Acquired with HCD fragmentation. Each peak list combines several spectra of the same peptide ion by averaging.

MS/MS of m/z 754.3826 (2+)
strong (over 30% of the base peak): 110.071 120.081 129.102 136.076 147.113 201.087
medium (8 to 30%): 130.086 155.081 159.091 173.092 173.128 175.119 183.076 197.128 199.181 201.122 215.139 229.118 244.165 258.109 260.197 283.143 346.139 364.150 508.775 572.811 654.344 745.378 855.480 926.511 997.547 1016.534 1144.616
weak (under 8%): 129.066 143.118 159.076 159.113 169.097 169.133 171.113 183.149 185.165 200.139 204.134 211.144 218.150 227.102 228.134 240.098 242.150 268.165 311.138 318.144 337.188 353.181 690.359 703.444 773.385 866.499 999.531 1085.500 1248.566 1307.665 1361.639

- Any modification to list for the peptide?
  No modifications to list.

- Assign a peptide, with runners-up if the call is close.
  EAYFAAFREYLK, secure, 99%

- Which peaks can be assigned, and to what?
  [(147.113, "y1"), (260.197, "y2"), (855.480, "y6"), (926.511, "y7"), (997.547, "y8"), (1144.616, "y9"), (572.811, "y9++"), (1307.665, "y10"), (654.344, "y10++"), (201.087, "b2"), (364.150, "b3"), (1085.500, "b9"), (1248.566, "b10"), (129.102, "y1-H2O"), (130.086, "y1-NH3"), (183.076, "b2-H2O"), (346.139, "b3-H2O"), (173.092, "a2"), (745.378, "p-H2O++"), (283.143, "YF-CO internal"), (311.138, "YF internal"), (120.081, "immonium F"), (136.076, "immonium Y")]

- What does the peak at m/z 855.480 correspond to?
  At m/z 855.480 the ion is y6, which denotes the last 6 residues (FREYLK), charge 1+.

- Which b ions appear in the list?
  b2, b3, b9 and b10.